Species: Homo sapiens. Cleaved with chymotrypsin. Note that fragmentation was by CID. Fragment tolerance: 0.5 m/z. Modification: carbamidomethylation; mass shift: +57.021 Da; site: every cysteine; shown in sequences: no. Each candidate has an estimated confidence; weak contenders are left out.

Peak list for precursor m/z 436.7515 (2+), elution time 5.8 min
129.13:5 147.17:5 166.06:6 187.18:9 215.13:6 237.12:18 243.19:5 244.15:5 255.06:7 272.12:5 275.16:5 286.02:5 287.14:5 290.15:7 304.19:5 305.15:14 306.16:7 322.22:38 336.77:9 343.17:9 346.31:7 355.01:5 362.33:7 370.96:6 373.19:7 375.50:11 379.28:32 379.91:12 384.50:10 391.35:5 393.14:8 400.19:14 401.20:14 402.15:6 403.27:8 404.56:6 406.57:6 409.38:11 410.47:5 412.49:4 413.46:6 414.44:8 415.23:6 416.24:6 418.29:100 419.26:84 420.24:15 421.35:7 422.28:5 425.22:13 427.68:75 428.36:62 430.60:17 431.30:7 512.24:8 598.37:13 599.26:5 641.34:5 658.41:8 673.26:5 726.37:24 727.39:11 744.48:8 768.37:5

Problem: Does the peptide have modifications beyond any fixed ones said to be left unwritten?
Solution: Modifications to report: none.

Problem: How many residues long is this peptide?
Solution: The peptide has 8 residues.

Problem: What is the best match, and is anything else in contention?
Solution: DVARGVQK
Posterior probability: 99%

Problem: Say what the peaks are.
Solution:
| m/z | ion |
|---|---|
| 147.17 | y1 +K |
| 275.16 | y2 +Q |
| 431.30 | y4 +GV |
| 658.41 | y6 +AR |
| 379.28 | y7^2+ +V |
| 215.13 | b2 +DV |
| 286.02 | b3 +A |
| 598.37 | b6 +RGV |
| 726.37 | b7 +Q |
| 129.13 | y1-H2O |
| 641.34 | y6-NH3 |
| 425.22 | b4-NH3 |
| 187.18 | a2 |
| 427.68 | parent-H2O^2+ |
| 599.26 | b6 iso1 |
| 727.39 | b7 iso1 |

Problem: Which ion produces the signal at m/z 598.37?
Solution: Ion: b6. m/z: 598.37. Corresponds to the first 6 residues (DVARGV), charge 1+.

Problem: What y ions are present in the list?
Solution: y1, y2, y4, y6 and y7.

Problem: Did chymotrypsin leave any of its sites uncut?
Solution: The peptide contains none.